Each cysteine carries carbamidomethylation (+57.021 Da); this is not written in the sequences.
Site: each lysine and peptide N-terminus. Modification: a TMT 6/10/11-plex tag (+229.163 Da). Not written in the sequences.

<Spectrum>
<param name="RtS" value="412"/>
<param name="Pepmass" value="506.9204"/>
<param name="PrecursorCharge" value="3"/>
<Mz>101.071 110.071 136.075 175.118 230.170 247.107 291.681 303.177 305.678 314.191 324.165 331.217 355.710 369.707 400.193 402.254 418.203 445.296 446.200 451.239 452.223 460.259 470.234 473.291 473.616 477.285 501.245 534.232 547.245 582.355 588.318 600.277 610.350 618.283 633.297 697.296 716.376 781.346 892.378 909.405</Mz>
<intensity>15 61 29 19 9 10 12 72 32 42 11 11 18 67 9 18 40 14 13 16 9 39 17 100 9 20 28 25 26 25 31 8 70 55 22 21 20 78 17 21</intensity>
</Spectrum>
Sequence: ATAHQYAEN(deam)GAR (98%)
Chemical formula: C61[13C]4H100N19[15N]O22
Cleavages seen: 9 of 11
Taxon: Chaetomium thermophilum
Precursor neutral mass: 1517.739 Da
Stretches of unproven order: A1-T2, G10-A11
Fragment annotation:
101.071  imm(Q)
110.071  imm(H)
136.075  imm(Y)
175.118  y1
230.170  cleaved tag
303.177  y3
305.678  b4++
369.707  b5++
400.193  y4-H2O
402.254  b2
418.203  y4
445.296  a3
446.200  y8-H2O++
451.239  b6++
473.291  b3
501.245  precursor-NH3+++
547.245  y5
582.355  a4
600.277  y6-H2O
610.350  b4
618.283  y6
781.346  y7
892.378  y8-NH3
909.405  y8

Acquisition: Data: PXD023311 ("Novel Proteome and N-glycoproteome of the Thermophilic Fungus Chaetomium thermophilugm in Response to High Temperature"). The specimen is from Thermochaetoides thermophila. Experimental condition: strain: CGMCC 3.17990; material: mycelium; medium: CCM medium; time: 3 days growth; temperature: 30, 50 and 55 °C mixed in one TMT set; fraction: 3. Proteolytic enzyme: trypsin. Precursors were fragmented using HCD; instrument: Q Exactive Plus.